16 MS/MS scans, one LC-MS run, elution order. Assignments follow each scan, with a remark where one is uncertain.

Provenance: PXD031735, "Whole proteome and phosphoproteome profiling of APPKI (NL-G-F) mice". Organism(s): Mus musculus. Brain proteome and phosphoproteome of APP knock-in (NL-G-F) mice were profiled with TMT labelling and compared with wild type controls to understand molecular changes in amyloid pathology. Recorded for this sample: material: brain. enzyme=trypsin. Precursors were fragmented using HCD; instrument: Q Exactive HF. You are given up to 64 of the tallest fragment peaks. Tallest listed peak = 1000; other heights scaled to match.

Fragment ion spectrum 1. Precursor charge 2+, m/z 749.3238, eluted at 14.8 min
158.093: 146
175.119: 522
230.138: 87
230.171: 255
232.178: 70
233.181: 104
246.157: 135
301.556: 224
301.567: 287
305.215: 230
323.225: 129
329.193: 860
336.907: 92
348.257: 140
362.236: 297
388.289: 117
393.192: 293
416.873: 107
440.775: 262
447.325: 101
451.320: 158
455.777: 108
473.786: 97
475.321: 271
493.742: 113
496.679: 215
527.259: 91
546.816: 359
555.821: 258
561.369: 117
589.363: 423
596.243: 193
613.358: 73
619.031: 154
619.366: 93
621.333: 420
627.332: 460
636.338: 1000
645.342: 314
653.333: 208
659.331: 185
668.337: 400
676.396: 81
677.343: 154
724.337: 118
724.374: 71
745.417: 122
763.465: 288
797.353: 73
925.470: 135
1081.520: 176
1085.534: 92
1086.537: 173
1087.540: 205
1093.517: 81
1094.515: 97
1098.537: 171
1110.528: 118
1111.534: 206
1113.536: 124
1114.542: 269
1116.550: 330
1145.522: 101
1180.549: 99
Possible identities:
  (+304.21)-GLNSS(+79.97)M(+15.99)DM(+15.99)AR: 0.95
PTMs: a TMTpro tag on the N-terminus, phosphorylation on S5, oxidation on M6 and oxidation on M8
Chemical formula: C49[13C]7H98N15[15N]2O24PS2
Backbone bonds with an ion: 7 of 9
Species: Mus musculus
Annotated peaks: 175.119 [y1]; 246.157 [y2]; 393.192 [y3]; 362.236 [b1]; 475.321 [b2]; 589.363 [b3]; 676.396 [b4]; 158.093 [y1-17]; 329.193 [y3-64]; 745.417 [b5-98]; 447.325 [a2]; 561.369 [a3]; 305.215 [intact tag]

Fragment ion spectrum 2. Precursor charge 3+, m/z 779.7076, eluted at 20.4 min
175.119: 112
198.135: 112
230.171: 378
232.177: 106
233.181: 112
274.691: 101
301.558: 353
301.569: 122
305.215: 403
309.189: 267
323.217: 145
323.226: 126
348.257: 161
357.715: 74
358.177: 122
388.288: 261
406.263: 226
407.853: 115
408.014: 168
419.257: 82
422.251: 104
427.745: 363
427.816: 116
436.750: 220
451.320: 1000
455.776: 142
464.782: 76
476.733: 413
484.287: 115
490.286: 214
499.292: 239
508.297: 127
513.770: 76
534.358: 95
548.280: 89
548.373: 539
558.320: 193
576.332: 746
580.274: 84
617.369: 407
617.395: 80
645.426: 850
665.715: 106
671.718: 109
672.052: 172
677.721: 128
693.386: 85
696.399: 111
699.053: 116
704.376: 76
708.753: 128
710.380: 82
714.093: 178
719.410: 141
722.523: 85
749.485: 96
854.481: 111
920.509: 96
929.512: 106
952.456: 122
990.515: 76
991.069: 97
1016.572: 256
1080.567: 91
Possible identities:
  (+304.21)-SRS(+79.97)PGT(+79.97)PAGEGSGSPPK(+304.21): 0.70
  (+304.21)-S(+79.97)RSPGT(+79.97)PAGEGSGSPPK(+304.21): 0.10
  (+304.21)-SRS(+79.97)PGTPAGEGSGS(+79.97)PPK(+304.21): 0.05
Species: Mus musculus
Annotated peaks (first sequence): 451.320 [y1]; 548.373 [y2]; 274.691 [y2^2]; 645.426 [y3]; 323.217 [y3^2]; 358.177 [b3^2]; 617.369 [b3-98]; 309.189 [b3-98^2]; 357.715 [b4-98^2]; 952.456 [b6-98]; 476.733 [b6-98^2]; 305.215 [intact tag]

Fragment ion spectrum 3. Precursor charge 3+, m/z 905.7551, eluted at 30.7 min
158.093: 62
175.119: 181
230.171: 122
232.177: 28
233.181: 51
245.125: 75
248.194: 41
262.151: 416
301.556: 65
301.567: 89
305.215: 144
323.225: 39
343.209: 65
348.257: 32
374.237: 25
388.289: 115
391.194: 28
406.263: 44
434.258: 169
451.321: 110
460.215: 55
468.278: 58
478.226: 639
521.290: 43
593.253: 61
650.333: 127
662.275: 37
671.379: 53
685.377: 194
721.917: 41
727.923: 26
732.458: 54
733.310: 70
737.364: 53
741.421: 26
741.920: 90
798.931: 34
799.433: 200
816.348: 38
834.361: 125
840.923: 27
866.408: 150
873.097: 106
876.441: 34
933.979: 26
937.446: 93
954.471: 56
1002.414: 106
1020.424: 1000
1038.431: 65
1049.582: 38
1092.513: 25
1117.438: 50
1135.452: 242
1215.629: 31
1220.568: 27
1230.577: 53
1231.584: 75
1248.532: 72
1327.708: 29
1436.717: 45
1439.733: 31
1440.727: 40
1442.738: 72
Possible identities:
  (+304.21)-ESESEAK(+304.21)LDGETAS(+79.97)DSESR: 0.85
  (+304.21)-ESESEAK(+304.21)LDGET(+79.97)ASDSESR: 0.10
PTMs: a TMTpro tag on the N-terminus, a TMTpro tag on K7 and phosphorylation on S14
Chemical formula: C94[13C]14H178N25[15N]4O49P
Backbone bonds with an ion: 14 of 18
Species: Mus musculus
Annotated peaks (first sequence): 175.119 [y1]; 262.151 [y2]; 391.194 [y3]; 478.226 [y4]; 593.253 [y5]; 434.258 [b1]; 521.290 [b2]; 650.333 [b3]; 737.364 [b4]; 866.408 [b5]; 937.446 [b6]; 685.377 [b7^2]; 741.920 [b8^2]; 799.433 [b9^2]; 158.093 [y1-17]; 245.125 [y2-17]; 460.215 [y4-18]; 662.275 [y6-98]; 733.310 [y7-98]; 834.361 [y8-98]; 1020.424 [y10-98]; 1135.452 [y11-98]; 1248.532 [y12-98]; 840.923 [y13-98^2]; 876.441 [y14-98^2]; 1092.513 [y18-98^2]; 933.979 [b12-18^2]; 406.263 [a1]; 873.097 [precursor-98^3]; 732.458 [int(AK(+304.21)LD)]; 305.215 [intact tag]

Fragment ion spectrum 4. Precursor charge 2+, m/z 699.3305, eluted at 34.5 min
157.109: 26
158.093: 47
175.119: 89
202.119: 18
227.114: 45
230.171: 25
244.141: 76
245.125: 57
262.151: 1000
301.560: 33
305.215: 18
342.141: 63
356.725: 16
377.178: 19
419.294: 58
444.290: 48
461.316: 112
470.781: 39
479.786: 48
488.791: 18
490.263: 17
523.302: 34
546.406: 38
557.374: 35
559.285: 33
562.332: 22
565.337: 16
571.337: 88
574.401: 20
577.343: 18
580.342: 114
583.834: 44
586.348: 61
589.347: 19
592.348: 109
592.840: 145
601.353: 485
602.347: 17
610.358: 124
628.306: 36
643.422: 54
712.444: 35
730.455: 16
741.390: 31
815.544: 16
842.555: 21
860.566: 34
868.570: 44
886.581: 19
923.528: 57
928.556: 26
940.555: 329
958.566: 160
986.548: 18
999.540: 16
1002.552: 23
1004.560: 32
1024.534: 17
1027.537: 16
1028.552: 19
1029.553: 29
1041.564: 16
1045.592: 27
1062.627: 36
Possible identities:
  (+304.21)-RIS(+79.97)S(+79.97)LDSR: 0.90
  (+304.21)-RIS(+79.97)SLDS(+79.97)R: 0.10
PTMs: a TMTpro tag on the N-terminus, phosphorylation on S3 and phosphorylation on S4
Chemical formula: C45[13C]7H95N15[15N]2O23P2
Backbone bonds with an ion: 6 of 7
Species: Mus musculus
Annotated peaks (first sequence): 175.119 [y1]; 262.151 [y2]; 377.178 [y3]; 490.263 [y4]; 461.316 [b1]; 574.401 [b2]; 157.109 [y1-18]; 158.093 [y1-17]; 244.141 [y2-18]; 245.125 [y2-17]; 559.285 [y5-98]; 557.374 [b2-17]; 643.422 [b3-98]; 546.406 [a2]; 305.215 [intact tag]

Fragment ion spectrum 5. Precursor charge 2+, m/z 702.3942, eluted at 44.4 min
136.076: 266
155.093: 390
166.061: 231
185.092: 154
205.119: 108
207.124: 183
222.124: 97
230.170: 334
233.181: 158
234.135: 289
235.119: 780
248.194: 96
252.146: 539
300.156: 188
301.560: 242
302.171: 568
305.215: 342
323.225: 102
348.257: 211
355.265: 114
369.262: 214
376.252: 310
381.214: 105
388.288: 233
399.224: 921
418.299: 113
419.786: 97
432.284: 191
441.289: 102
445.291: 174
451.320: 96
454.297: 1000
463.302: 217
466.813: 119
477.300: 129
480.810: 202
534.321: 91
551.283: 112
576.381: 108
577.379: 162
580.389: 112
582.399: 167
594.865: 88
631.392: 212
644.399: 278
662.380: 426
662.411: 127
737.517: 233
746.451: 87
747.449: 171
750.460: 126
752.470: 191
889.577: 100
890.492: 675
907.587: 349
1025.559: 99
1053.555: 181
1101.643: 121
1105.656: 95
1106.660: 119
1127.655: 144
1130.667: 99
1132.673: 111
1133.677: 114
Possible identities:
  (+304.21)-K(+304.21)TS(+79.97)PPSV: 0.98
PTMs: a TMTpro tag on the N-terminus, a TMTpro tag on K1 and phosphorylation on S3
Chemical formula: C47[13C]14H105N10[15N]4O20P
Backbone bonds with an ion: 4 of 6
Species: Mus musculus
Annotated peaks: 205.119 [y2]; 302.171 [y3]; 399.224 [y4]; 737.517 [b1]; 381.214 [y4-18]; 907.587 [b3-98]; 594.865 [b6-98^2]; 305.215 [intact tag]

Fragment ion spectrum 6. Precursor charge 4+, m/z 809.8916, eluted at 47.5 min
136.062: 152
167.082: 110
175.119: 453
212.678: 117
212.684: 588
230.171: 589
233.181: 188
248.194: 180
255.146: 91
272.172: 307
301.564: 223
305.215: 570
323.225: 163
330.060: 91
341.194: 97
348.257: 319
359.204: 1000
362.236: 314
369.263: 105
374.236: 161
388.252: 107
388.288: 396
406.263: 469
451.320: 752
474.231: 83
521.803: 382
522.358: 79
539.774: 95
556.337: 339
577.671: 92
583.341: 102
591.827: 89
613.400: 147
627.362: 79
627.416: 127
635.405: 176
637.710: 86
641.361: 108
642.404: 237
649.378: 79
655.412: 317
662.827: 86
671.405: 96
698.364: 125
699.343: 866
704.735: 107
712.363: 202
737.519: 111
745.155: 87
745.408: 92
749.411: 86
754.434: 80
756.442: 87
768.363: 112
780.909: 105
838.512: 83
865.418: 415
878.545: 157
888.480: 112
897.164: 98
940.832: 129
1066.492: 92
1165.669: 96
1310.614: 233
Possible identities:
  (+304.21)-K(+304.21)TEM(+15.99)DK(+304.21)S(+79.97)PFNSPS(+79.97)PQDSPR: 0.80
  (+304.21)-K(+304.21)T(+79.97)EM(+15.99)DK(+304.21)SPFNSPS(+79.97)PQDSPR: 0.15
Species: Mus musculus
Annotated peaks (first sequence): 175.119 [y1]; 272.172 [y2]; 359.204 [y3]; 474.231 [y4]; 699.343 [y6]; 737.519 [b1]; 369.263 [b1^2]; 255.146 [y2-17]; 341.194 [y3-18]; 768.363 [y7-98]; 865.418 [y8-98]; 1066.492 [y10-98]; 1310.614 [y12-98]; 1165.669 [b5-64]; 305.215 [intact tag]

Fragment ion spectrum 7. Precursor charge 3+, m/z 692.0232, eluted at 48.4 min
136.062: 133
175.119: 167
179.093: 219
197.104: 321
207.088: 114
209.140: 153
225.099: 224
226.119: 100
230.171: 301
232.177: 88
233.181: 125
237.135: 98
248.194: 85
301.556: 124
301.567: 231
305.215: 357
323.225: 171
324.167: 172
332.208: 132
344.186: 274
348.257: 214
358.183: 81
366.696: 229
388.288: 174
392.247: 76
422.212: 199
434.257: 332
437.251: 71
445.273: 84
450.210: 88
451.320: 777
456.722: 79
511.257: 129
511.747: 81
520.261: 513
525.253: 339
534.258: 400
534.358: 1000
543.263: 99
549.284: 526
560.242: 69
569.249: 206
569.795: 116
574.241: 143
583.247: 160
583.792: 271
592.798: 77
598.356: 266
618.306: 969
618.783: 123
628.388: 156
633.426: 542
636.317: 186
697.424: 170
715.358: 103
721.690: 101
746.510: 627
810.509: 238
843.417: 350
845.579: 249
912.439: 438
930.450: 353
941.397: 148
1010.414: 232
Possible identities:
  (+304.21)-EDS(+79.97)PQSHVLVM(+15.99)K(+304.21): 0.98
PTMs: a TMTpro tag on the N-terminus, phosphorylation on S3, oxidation on M11 and a TMTpro tag on K12
Chemical formula: C74[13C]14H147N18[15N]4O30PS
Backbone bonds with an ion: 8 of 11
Species: Mus musculus
Annotated peaks: 451.320 [y1]; 598.356 [y2]; 697.424 [y3]; 810.509 [y4]; 434.257 [b1]; 549.284 [b2]; 941.397 [b5]; 583.247 [b7^2]; 534.358 [y2-64]; 633.426 [y3-64]; 746.510 [y4-64]; 845.579 [y5-64]; 618.306 [b3-98]; 715.358 [b4-98]; 843.417 [b5-98]; 930.450 [b6-98]; 1010.414 [b6-18]; 534.258 [b7-98^2]; 574.241 [b7-18^2]; 583.792 [b8-98^2]; 324.167 [int(SHV)]; 437.251 [int(SHVL)]; 450.210 [int(PQSH)]; 305.215 [intact tag]

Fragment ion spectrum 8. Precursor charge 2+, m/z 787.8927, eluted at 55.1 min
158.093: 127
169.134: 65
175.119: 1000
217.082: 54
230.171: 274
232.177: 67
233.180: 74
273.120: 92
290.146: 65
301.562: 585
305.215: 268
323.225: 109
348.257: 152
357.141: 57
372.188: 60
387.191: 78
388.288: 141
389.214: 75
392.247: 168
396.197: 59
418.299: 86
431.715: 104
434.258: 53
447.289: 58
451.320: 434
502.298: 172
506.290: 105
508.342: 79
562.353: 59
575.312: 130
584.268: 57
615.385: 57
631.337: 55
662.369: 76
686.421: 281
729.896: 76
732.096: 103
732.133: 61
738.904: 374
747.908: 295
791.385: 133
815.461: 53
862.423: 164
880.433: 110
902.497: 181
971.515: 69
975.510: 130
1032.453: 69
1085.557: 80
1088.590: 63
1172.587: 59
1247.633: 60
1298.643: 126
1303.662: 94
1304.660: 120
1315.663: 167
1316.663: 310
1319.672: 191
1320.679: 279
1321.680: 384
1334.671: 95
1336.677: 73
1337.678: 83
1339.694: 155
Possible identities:
  (+304.21)-SNS(+79.97)SEALLVDR: 0.98
PTMs: a TMTpro tag on the N-terminus and phosphorylation on S3
Chemical formula: C56[13C]7H109N16[15N]2O26P
Backbone bonds with an ion: 10 of 10
Species: Mus musculus
Annotated peaks: 175.119 [y1]; 290.146 [y2]; 389.214 [y3]; 502.298 [y4]; 615.385 [y5]; 686.421 [y6]; 815.461 [y7]; 902.497 [y8]; 392.247 [b1]; 506.290 [b2]; 158.093 [y1-17]; 273.120 [y2-17]; 372.188 [y3-17]; 971.515 [y9-98]; 1085.557 [y10-98]; 575.312 [b3-98]; 791.385 [b5-98]; 862.423 [b6-98]; 975.510 [b7-98]; 1088.590 [b8-98]; 738.904 [precursor-98^2]; 305.215 [intact tag]

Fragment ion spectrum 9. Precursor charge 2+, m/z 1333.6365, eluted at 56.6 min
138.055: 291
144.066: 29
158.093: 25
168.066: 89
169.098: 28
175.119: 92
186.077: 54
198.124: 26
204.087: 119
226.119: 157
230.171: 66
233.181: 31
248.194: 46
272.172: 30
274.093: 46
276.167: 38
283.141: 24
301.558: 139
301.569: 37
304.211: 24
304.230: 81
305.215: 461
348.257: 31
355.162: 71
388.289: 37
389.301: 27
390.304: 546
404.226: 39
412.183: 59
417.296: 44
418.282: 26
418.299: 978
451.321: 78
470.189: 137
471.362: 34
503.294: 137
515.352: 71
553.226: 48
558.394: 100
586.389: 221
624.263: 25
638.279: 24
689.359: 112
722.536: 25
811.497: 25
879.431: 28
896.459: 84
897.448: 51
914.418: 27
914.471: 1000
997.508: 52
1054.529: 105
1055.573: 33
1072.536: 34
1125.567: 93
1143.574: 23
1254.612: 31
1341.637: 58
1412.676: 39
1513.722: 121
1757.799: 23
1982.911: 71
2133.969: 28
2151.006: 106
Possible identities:
  (+304.21)-LPAPQEDTASEAGT(+79.97)PQGEVQTR: 0.90
  (+304.21)-LPAPQEDTAS(+79.97)EAGTPQGEVQTR: 0.10
PTMs: a TMTpro tag on the N-terminus and phosphorylation on T14
Chemical formula: C102[13C]7H178N29[15N]2O44P
Backbone bonds with an ion: 11 of 21
Species: Mus musculus
Annotated peaks (first sequence): 175.119 [y1]; 276.167 [y2]; 404.226 [y3]; 503.294 [y4]; 689.359 [y6]; 914.471 [y8]; 418.299 [b1]; 515.352 [b2]; 586.389 [b3]; 811.497 [b5]; 1055.573 [b7]; 158.093 [y1-17]; 896.459 [y8-18]; 897.448 [y8-17]; 997.508 [y9-98]; 1054.529 [y10-98]; 1125.567 [y11-98]; 1254.612 [y12-98]; 1341.637 [y13-98]; 1412.676 [y14-98]; 1513.722 [y15-98]; 1757.799 [y17-98]; 1982.911 [y19-98]; 2151.006 [y21-98]; 390.304 [a1]; 558.394 [a3]; 169.098 [int(PA)]; 198.124 [int(PQ-28)]; 226.119 [int(PQ)]; 283.141 [int(PQG)]; 355.162 [int(PQE)]; 412.183 [int(PQGE)]; 470.189 [int(PQED)]; 638.279 [int(PAPQED)]; 305.215 [intact tag]

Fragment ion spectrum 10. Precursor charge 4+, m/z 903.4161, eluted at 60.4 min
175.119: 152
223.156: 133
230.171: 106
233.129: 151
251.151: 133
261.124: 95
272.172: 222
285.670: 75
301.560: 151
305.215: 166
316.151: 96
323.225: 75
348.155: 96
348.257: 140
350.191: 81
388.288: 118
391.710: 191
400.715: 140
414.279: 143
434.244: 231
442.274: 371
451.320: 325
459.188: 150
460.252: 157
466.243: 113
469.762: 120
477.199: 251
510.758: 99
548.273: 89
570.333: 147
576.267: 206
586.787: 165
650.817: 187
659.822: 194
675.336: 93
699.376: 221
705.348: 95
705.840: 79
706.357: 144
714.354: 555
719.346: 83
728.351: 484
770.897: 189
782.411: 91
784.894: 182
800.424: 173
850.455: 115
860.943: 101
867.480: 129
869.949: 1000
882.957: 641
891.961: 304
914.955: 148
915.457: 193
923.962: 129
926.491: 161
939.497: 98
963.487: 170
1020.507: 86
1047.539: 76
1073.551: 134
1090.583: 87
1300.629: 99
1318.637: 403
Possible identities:
  (+304.21)-HQETYGS(+79.97)TQHLPYSEVVTS(+79.97)APGTM(+15.99)TRPR: 0.25
  (+304.21)-HQETYGS(+79.97)TQHLPYS(+79.97)EVVTSAPGTM(+15.99)TRPR: 0.25
  (+304.21)-HQETYGS(+79.97)TQHLPYSEVVT(+79.97)SAPGTM(+15.99)TRPR: 0.20
  (+304.21)-HQETYGST(+79.97)QHLPYSEVVTS(+79.97)APGTM(+15.99)TRPR: 0.10
Annotated peaks (first sequence): 175.119 [y1]; 272.172 [y2]; 466.243 [y8^2]; 442.274 [b1]; 570.333 [b2]; 285.670 [b2^2]; 699.376 [b3]; 350.191 [b3^2]; 800.424 [b4]; 400.715 [b4^2]; 963.487 [b5]; 1020.507 [b6]; 510.758 [b6^2]; 867.480 [y8-64]; 434.244 [y8-64^2]; 923.962 [y17-98^2]; 782.411 [b4-18]; 391.710 [b4-18^2]; 1318.637 [b9-98]; 659.822 [b9-98^2]; 728.351 [b10-98^2]; 784.894 [b11-98^2]; 914.955 [b13-98^2]; 414.279 [a1]; 316.151 [int(SEV)]; 348.155 [int(PYS)]; 477.199 [int(PYSE)]; 576.267 [int(PYSEV)]; 675.336 [int(PYSEVV)]; 305.215 [intact tag]; 915.457 [b13-98^2+i]

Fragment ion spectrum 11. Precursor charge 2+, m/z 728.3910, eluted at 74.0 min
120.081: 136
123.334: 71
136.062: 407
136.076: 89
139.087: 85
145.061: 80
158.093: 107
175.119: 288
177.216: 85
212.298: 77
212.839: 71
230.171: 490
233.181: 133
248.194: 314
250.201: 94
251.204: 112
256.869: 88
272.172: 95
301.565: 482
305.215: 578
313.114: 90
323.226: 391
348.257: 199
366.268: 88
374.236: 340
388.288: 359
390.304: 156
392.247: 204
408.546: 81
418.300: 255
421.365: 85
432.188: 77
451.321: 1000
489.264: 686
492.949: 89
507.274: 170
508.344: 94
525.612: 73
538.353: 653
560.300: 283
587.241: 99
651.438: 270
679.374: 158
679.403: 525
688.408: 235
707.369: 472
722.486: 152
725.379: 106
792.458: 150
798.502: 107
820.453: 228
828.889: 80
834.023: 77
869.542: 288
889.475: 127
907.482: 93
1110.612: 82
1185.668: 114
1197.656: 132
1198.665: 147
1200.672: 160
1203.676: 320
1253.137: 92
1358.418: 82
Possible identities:
  (+304.21)-S(+79.97)DAFLSK(+304.21): 0.99
PTMs: a TMTpro tag on the N-terminus, phosphorylation on S1 and a TMTpro tag on K7
Chemical formula: C50[13C]14H105N10[15N]4O21P
Backbone bonds with an ion: 5 of 6
Species: Mus musculus
Annotated peaks: 451.321 [y1]; 538.353 [y2]; 651.438 [y3]; 798.502 [y4]; 869.542 [y5]; 587.241 [b2]; 489.264 [b2-98]; 560.300 [b3-98]; 707.369 [b4-98]; 820.453 [b5-98]; 907.482 [b6-98]; 679.403 [precursor-98^2]; 120.081 [imm. F]; 305.215 [intact tag]

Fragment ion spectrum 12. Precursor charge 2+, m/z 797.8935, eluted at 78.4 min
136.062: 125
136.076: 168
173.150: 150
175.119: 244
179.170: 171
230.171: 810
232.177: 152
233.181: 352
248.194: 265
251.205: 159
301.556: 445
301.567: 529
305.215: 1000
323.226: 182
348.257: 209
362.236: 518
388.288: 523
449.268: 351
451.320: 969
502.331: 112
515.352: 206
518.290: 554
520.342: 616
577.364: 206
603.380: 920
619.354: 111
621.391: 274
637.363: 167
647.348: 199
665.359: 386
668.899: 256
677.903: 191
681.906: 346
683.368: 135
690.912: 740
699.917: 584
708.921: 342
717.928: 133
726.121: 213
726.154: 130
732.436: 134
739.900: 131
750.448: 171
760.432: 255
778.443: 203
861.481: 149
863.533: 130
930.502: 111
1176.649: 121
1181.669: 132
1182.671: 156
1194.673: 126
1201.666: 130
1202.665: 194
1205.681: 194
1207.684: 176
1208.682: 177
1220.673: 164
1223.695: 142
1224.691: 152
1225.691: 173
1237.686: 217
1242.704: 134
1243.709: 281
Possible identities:
  (+304.21)-GSS(+79.97)FLTS(+79.97)K(+304.21): 0.95
PTMs: a TMTpro tag on the N-terminus, phosphorylation on S3, phosphorylation on S7 and a TMTpro tag on K8
Chemical formula: C52[13C]14H111N11[15N]4O25P2
Backbone bonds with an ion: 3 of 7
Species: Mus musculus
Annotated peaks: 451.320 [y1]; 362.236 [b1]; 449.268 [b2]; 520.342 [y2-98]; 621.391 [y3-98]; 518.290 [b3-98]; 665.359 [b4-98]; 778.443 [b5-98]; 305.215 [intact tag]

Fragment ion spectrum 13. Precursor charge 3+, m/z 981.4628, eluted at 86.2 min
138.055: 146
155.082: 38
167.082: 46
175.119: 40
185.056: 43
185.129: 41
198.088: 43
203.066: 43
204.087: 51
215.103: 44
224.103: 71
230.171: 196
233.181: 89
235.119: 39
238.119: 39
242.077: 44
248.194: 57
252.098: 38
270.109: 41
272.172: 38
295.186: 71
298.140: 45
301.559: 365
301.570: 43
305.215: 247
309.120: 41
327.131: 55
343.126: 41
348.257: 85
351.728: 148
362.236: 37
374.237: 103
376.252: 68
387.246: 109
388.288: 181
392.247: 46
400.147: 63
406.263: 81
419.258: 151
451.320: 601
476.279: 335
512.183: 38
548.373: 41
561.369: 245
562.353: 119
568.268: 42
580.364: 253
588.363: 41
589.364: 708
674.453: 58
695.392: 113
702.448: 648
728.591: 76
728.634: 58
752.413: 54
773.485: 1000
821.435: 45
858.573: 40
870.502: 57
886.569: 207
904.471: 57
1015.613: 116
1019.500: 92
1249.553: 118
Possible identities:
  (+304.21)-NGILAIEGTGSDVDDDM(+15.99)S(+79.97)GDEK(+304.21): 0.65
  (+304.21)-NGILAIEGT(+79.97)GSDVDDDM(+15.99)SGDEK(+304.21): 0.15
  (+304.21)-NGILAIEGTGS(+79.97)DVDDDM(+15.99)SGDEK(+304.21): 0.10
Species: Mus musculus
Annotated peaks (first sequence): 451.320 [y1]; 580.364 [y2]; 695.392 [y3]; 752.413 [y4]; 419.258 [b1]; 476.279 [b2]; 589.364 [b3]; 702.448 [b4]; 773.485 [b5]; 886.569 [b6]; 1015.613 [b7]; 562.353 [y2-18]; 821.435 [y5-98]; 561.369 [a3]; 674.453 [a4]; 858.573 [a6]; 185.056 [int(SD-18)]; 185.129 [int(LA)]; 203.066 [int(SD)]; 215.103 [int(DV)]; 305.215 [intact tag]

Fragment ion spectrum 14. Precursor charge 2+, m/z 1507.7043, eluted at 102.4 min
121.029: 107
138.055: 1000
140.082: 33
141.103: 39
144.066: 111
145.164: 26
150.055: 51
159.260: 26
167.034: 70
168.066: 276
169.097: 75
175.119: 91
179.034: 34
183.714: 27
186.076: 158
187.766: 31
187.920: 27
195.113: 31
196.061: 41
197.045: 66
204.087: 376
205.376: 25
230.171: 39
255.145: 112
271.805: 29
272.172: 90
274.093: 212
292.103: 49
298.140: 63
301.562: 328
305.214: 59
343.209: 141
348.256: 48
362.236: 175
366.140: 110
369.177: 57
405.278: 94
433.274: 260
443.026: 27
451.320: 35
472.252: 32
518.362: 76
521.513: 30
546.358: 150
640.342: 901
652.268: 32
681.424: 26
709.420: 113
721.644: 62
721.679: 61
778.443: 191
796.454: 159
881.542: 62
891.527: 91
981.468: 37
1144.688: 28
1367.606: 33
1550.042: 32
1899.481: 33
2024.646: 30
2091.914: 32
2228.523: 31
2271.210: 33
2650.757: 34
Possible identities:
  (+304.21)-GAIYSIPISEDGGGGSST(+79.97)PEDPAEAPR: 0.30
  (+304.21)-GAIYSIPIS(+79.97)EDGGGGSSTPEDPAEAPR: 0.20
  (+304.21)-GAIYSIPISEDGGGGSS(+79.97)TPEDPAEAPR: 0.20
  (+304.21)-GAIYSIPISEDGGGGS(+79.97)STPEDPAEAPR: 0.15
Species: Mus musculus
Annotated peaks (first sequence): 175.119 [y1]; 272.172 [y2]; 343.209 [y3]; 472.252 [y4]; 640.342 [y6]; 981.468 [y9]; 362.236 [b1]; 433.274 [b2]; 546.358 [b3]; 709.420 [b4]; 796.454 [b5]; 255.145 [y2-17]; 778.443 [b5-18]; 891.527 [b6-18]; 405.278 [a2]; 518.362 [a3]; 681.424 [a4]; 298.140 [int(PAE)]; 369.177 [int(PAEA)]; 305.214 [intact tag]

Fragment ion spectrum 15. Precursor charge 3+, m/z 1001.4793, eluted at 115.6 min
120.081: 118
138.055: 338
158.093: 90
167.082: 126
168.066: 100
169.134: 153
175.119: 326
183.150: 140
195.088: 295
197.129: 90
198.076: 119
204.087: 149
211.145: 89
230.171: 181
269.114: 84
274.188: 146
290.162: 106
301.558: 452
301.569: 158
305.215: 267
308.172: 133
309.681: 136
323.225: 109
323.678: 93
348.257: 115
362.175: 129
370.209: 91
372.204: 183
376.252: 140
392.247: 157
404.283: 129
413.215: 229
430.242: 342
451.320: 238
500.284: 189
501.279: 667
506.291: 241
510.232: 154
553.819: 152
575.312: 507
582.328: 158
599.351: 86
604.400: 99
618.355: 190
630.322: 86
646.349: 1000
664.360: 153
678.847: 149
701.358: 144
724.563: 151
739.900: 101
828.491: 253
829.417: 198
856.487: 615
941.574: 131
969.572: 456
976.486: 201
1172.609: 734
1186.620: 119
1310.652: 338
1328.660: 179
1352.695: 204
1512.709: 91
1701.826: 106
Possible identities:
  (+304.21)-SNS(+79.97)APLIHGLSDSS(+79.97)PVFQAEAPSAR: 0.80
  (+304.21)-SNS(+79.97)APLIHGLSDS(+79.97)SPVFQAEAPSAR: 0.10
Species: Mus musculus
Annotated peaks (first sequence): 175.119 [y1]; 430.242 [y4]; 501.279 [y5]; 630.322 [y6]; 701.358 [y7]; 829.417 [y8]; 976.486 [y9]; 1172.609 [y11]; 392.247 [b1]; 506.291 [b2]; 158.093 [y1-17]; 413.215 [y4-17]; 1328.660 [y13-98]; 575.312 [b3-98]; 646.349 [b4-98]; 856.487 [b6-98]; 969.572 [b7-98]; 553.819 [b8-98^2]; 582.328 [b9-98^2]; 739.900 [b12-98^2]; 169.134 [int(PV-28)]; 183.150 [int(PL-28)]; 195.088 [int(HG)]; 197.129 [int(PV)]; 211.145 [int(PL)]; 308.172 [int(IHG)]; 120.081 [imm. F]; 305.215 [intact tag]

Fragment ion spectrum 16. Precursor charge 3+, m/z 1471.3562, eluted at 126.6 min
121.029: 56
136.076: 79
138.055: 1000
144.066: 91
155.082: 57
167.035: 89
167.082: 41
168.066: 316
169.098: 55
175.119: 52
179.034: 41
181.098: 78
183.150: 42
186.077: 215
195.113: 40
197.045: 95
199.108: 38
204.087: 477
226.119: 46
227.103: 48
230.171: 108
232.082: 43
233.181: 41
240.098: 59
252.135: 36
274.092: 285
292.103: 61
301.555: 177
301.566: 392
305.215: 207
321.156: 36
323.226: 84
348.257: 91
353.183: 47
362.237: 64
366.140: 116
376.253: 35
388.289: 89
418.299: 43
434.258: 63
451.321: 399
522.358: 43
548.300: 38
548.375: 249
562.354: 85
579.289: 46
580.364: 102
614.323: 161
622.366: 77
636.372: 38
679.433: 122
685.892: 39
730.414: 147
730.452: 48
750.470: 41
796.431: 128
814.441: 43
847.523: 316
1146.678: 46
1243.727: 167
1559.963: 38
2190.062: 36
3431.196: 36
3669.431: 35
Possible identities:
  (+304.21)-GHDLSPLAS(+79.97)DILTNTS(+79.97)GSMDEGDDYLPPTTPAVEK(+304.21): 0.10
  (+304.21)-GHDLSPLAS(+79.97)DILTNTSGS(+79.97)MDEGDDYLPPTTPAVEK(+304.21): 0.10
  (+304.21)-GHDLSPLASDILTNTS(+79.97)GS(+79.97)MDEGDDYLPPTTPAVEK(+304.21): 0.10
  (+304.21)-GHDLSPLASDILTNTSGS(+79.97)MDEGDDY(+79.97)LPPTTPAVEK(+304.21): 0.05
Annotated peaks (first sequence): 451.321 [y1]; 580.364 [y2]; 679.433 [y3]; 750.470 [y4]; 847.523 [y5]; 1146.678 [y8]; 1243.727 [y9]; 622.366 [y9^2]; 362.237 [b1]; 614.323 [b3]; 814.441 [b5]; 562.354 [y2-18]; 796.431 [b5-18]; 136.076 [imm. Y]; 305.215 [intact tag]